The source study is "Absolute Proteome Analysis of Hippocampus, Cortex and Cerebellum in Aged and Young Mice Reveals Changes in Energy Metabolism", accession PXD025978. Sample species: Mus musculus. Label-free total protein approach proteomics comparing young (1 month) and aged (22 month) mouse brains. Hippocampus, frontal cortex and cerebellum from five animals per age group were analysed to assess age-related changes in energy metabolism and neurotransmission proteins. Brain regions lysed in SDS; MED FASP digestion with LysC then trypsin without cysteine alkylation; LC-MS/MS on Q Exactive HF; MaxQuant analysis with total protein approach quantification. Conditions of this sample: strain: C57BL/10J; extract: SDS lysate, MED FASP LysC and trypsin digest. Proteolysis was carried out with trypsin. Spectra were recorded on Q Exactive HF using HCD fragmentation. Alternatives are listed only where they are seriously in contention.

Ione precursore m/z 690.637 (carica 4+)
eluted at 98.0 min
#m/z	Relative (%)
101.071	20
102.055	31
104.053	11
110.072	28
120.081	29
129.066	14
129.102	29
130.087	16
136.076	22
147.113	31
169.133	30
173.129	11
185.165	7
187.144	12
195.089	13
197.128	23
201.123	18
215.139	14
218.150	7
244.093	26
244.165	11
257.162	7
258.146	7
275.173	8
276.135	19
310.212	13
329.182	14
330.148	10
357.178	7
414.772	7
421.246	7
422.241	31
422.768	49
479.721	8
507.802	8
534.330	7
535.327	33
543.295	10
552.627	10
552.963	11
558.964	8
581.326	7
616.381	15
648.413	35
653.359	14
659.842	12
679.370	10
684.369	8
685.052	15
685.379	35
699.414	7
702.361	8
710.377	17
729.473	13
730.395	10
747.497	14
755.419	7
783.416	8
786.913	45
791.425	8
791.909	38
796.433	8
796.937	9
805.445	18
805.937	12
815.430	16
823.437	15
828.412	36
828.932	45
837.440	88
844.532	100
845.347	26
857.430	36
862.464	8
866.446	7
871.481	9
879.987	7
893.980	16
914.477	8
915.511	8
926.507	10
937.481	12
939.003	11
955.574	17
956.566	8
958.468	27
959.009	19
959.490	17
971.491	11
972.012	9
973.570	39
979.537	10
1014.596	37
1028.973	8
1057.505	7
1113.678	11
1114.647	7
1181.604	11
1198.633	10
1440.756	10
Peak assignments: y1 +K at 147.11; y2 +Q at 275.17; y3 +F at 422.24; y4 +L at 535.33; y5 +I at 648.41; y7 +PV at 844.53; y7++ at 422.77; y8 +E at 973.57; b2 +LS at 201.12; b6 at 702.36; b14++ at 786.91; b15++ +T at 837.44; b16++ +I at 893.98; y1-H2O at 129.10; y1-NH3 at 130.09; y2-H2O at 257.16; y2-NH3 at 258.15; y8-H2O at 955.57; y16-H2O++ at 915.51; b3-H2O at 330.15; b10-NH3 at 1198.63; b13-H2O at 1440.76; b15-NH3++ at 828.93; a2 at 173.13; internal PVI at 310.21; internal NTI at 329.18; immonium Q at 101.07; immonium E at 102.06; immonium M at 104.05; immonium F at 120.08
Interpretation: LSM[+15.9949]KPEPLFRSVGNTIEPVILFQK
Match confidence: 90%
Modifications: oxidation on M3; Molecular formula: C127H207N31O35S; Theoretical neutral mass: 2758.5092 Da; Bonds covered: 11 of 23; Organism: Mus musculus; Observed mass: 2758.519 Da; Residues the ladder does not order: L1-S2, M3-E6, P7-N14, P18-V19